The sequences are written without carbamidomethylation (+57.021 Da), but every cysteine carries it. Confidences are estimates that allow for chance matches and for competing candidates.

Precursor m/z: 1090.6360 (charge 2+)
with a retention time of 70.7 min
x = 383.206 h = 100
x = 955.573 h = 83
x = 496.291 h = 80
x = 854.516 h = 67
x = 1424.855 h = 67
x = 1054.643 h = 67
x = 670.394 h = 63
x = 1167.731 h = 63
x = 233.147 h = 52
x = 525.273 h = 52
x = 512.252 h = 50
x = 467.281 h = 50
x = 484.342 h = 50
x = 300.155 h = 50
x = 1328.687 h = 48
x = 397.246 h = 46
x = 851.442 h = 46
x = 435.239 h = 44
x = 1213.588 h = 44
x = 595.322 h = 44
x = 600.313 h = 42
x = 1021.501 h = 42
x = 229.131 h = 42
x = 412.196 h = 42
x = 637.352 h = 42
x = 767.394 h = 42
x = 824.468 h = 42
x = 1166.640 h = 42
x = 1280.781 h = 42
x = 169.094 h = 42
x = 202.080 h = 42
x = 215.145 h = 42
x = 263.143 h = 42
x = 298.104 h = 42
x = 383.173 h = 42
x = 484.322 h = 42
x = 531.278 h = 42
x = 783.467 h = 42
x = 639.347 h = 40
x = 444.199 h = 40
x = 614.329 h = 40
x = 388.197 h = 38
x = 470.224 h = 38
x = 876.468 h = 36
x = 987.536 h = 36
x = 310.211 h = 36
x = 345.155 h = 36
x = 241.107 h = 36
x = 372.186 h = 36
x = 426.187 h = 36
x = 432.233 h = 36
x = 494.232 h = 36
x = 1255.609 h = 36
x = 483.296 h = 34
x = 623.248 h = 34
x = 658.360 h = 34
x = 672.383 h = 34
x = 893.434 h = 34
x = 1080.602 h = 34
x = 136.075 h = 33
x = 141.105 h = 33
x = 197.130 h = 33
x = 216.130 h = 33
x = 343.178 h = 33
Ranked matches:
1. ADITLIEGSLLVTAIGEPVLR 99%
Chemical formula: C98H170N24O31 | Calculated mass: 2179.2464 Da | Share of listed intensity explained: 21% | Backbone bonds with an ion: 10 of 20 | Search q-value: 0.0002 | Precursor neutral mass: 2179.257 Da | Order not fixed by the main ion series: A1-I3, T4-E7, G8-S9, G16-E17, P18-R21
Labelled peaks:
  484.322 y4
  670.394 y6
  783.467 y7
  854.516 y8
  955.573 y9
  1054.643 y10
  1167.731 y11
  1280.781 y12
  1424.855 y14
  300.155 b3

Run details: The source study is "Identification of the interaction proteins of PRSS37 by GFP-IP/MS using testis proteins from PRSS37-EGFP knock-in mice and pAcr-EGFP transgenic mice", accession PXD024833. Organism(s): Mus musculus. The sample: material: testis; genotype: PRSS37-EGFP knock-in heterozygous; extract: anti-GFP immunoprecipitation. The digest was prepared with trypsin. Acquisition instrument: TripleTOF 5600.